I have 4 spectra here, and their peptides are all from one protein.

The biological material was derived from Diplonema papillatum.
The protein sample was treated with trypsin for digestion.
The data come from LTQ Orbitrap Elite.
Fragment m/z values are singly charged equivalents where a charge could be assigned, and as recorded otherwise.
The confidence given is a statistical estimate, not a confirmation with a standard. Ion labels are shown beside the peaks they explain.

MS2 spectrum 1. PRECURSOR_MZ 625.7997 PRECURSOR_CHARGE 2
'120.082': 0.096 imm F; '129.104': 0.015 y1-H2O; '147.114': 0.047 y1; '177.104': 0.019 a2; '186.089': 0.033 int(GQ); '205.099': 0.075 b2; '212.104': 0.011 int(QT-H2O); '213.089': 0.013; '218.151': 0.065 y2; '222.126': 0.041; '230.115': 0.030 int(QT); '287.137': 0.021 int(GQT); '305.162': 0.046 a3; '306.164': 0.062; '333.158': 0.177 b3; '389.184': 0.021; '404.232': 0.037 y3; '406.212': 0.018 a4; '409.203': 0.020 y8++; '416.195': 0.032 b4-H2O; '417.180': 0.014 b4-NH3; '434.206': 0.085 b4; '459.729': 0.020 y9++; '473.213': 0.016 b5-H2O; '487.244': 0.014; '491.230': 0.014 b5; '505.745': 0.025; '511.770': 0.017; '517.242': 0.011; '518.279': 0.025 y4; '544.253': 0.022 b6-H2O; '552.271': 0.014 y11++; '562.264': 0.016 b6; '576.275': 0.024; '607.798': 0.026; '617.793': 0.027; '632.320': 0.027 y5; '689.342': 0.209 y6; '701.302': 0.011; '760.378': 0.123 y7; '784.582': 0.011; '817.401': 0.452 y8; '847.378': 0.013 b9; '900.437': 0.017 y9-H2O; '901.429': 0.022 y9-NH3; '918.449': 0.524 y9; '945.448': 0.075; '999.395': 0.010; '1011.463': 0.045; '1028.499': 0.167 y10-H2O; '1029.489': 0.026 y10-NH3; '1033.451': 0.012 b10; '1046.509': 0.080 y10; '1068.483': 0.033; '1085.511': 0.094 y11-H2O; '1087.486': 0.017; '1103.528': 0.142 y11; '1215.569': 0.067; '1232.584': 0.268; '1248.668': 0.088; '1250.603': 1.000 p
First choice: FGQTGAGNNWAK, very high

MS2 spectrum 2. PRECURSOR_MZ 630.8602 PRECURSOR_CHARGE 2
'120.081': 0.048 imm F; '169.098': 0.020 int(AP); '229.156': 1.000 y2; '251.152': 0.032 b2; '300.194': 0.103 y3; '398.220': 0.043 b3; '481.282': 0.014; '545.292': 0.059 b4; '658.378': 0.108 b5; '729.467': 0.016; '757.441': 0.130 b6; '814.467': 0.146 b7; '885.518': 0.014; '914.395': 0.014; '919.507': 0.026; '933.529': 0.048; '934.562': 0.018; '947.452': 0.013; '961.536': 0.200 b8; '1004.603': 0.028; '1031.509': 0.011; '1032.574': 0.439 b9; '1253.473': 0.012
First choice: LHFFLVGFAPL, very high

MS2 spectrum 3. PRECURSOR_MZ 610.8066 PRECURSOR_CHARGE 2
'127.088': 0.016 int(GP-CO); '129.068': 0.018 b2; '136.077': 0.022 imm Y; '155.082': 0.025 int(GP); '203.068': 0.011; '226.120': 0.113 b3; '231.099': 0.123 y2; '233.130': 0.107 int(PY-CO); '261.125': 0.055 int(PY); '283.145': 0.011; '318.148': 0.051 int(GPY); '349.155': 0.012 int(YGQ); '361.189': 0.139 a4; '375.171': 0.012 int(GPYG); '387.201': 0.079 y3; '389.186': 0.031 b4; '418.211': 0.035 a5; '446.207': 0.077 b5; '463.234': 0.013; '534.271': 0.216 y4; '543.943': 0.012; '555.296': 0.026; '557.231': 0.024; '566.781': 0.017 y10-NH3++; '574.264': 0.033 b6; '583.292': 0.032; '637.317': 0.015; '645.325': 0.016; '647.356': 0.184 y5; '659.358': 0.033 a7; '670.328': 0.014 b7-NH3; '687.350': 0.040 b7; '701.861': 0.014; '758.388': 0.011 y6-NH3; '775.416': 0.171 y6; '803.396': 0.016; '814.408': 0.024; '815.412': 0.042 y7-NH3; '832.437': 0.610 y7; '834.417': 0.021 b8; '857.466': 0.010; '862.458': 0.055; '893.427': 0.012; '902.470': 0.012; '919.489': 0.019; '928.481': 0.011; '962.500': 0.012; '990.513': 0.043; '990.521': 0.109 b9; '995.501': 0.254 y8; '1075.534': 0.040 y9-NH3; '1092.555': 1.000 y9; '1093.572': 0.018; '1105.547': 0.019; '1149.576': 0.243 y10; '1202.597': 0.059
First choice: AGPYGQIFRPD, very high

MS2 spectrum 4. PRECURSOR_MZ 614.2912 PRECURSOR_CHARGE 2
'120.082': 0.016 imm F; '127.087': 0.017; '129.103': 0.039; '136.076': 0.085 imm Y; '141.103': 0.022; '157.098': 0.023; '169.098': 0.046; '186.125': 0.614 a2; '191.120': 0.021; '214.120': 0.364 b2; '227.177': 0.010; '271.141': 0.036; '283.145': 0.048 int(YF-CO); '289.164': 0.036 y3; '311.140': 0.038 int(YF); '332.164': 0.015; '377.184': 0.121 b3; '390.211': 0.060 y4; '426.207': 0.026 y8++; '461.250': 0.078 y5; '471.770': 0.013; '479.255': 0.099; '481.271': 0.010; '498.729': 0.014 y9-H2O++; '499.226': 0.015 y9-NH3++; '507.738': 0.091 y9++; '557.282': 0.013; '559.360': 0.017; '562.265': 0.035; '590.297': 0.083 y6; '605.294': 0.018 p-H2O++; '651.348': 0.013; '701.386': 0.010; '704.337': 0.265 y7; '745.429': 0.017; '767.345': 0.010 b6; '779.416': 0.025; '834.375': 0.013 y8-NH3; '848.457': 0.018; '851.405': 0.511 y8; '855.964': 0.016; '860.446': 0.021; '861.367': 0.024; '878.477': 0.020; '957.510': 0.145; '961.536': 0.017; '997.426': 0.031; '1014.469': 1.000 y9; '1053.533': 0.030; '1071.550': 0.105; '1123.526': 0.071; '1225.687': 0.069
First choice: NVYFNEATGGR, very high

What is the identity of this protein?
Tubulin beta chain (Btub, D9YM19).

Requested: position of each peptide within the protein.
NVYFNEATGGR (41-51), AGPYGQIFRPD (71-81), FGQTGAGNNWAK (85-96), LHFFLVGFAPL (256-266).

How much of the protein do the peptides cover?
The peptides cover 45 of the 439 residues, i.e. 10%.